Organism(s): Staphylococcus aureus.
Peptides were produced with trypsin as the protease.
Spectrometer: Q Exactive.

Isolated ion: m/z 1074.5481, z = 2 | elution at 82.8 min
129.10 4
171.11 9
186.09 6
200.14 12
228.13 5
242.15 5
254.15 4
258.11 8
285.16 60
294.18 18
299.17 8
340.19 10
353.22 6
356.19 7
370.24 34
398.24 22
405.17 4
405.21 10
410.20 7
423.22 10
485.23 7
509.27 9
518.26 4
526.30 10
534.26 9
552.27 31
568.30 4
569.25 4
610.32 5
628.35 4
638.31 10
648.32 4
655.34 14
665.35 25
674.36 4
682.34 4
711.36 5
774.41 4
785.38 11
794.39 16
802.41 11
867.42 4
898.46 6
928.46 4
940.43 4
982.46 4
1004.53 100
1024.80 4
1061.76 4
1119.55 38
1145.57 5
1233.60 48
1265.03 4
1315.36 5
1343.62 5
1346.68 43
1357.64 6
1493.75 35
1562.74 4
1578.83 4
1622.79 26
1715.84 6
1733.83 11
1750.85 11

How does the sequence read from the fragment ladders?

The precursor ion (m/z 1074.5481, charge 2+) has a neutral mass of 2147.082 Da.

Starting from water plus a proton (19.018), the y series reads from the C-terminus:
y2 294.18: +275.16 = perhaps F + K (order unknown)
y3 423.22: +129.04 = E
y4 552.27: +129.05 = E
y5 665.35: +113.08 = L/I
y6 794.39: +129.04 = E
y8 1004.53: +210.14 = perhaps L/I + P (order unknown)
y9 1119.55: +115.02 = D
y10 1233.60: +114.05 = N
y11 1346.68: +113.08 = L/I
y12 1493.75: +147.07 = F
y13 1622.79: +129.04 = E
y14 1750.85: +128.06 = Q
MH+ exceeds the last y ion by 397.24, corresponding to an unresolved gap

b ions: N-terminus first, starting mass one proton (1.007):
b2 171.11: +170.10 = perhaps A + V, or G + L/I (order unknown)
b3 285.16: +114.05 = N
b4 398.24: +113.08 = L/I
b5 526.30: +128.06 = Q
b6 655.34: +129.04 = E
b7 802.41: +147.07 = F

Combined: {170.10}NLQEFLND{210.14}ELEE{275.16}. These steps give only the mass of each gap. Read L as L or I.

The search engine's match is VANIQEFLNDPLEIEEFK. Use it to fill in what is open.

170.10 Da is VA, whose residues add up to 170.106.
210.14 Da is PL, whose residues add up to 210.137.
275.16 Da is FK, whose residues add up to 275.163.
Calculated mass 2147.079 Da; observed 2147.082 Da.

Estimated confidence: 0.99
Fragment matches: y2 = 294.18 | y3 = 423.22 | y4 = 552.27 | y5 = 665.35 | y6 = 794.39 | y8 = 1004.53 | y9 = 1119.55 | y10 = 1233.60 | y11 = 1346.68 | y12 = 1493.75 | y13 = 1622.79 | y14 = 1750.85 | b2 = 171.11 | b3 = 285.16 | b4 = 398.24 | b5 = 526.30 | b6 = 655.34 | b7 = 802.41 | y1-H2O = 129.10 | y3-H2O = 405.21 | y4-H2O = 534.26 | y5-NH3 = 648.32 | y14-NH3 = 1733.83 | y14-NH3++ = 867.42 | b5-NH3 = 509.27 | b6-NH3 = 638.31 | b7-NH3 = 785.38 | b8-NH3 = 898.46 | a4 = 370.24 | internal AN = 186.09 | internal NI-CO = 200.14 | internal NI = 228.13 | internal IQ = 242.15 | internal QE = 258.11 | internal ANI = 299.17 | internal PLE = 340.19 | internal NIQ = 356.19 | internal QEF = 405.17 | internal NIQE = 485.23 | internal IQEF = 518.26 | internal PLEIEE = 711.36